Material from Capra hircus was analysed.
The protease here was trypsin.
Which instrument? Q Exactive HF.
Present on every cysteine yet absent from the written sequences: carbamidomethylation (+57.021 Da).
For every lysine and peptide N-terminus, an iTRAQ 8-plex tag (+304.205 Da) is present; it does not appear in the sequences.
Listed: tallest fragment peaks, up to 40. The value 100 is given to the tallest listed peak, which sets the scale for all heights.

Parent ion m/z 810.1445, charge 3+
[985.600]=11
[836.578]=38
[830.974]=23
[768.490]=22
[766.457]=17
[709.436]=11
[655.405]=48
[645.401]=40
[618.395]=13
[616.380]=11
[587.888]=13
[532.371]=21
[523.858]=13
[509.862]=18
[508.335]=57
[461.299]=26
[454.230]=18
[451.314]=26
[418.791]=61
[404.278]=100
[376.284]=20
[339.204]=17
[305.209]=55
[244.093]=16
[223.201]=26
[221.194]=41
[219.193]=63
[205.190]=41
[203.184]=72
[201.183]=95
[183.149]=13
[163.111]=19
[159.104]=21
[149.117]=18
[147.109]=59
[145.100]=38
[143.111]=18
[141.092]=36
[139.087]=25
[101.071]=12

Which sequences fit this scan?
VKPLQDQNELFGK - 99%

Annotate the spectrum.
y1 at 451.314 | y2 at 508.335 | y3 at 655.405 | y4 at 768.490 | b1 at 404.278 | b2 at 836.578 | b2++ at 418.791 | b4++ at 523.858 | b5++ at 587.888 | b6++ at 645.401 | b7++ at 709.436 | b8++ at 766.457 | b9++ at 830.974 | a1 at 376.284 | int(PLQ) at 339.204 | int(PLQD) at 454.230 | Imm-Q at 101.071 | whole tag at 305.209

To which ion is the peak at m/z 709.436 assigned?
The peak at m/z 709.436 comes from b7++, that is, the first 7 residues (VKPLQDQ), charge 2+.

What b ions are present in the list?
b1, b2, b4, b5, b6, b7, b8 and b9.

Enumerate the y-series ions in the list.
y1, y2, y3 and y4.

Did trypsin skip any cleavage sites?
No, none.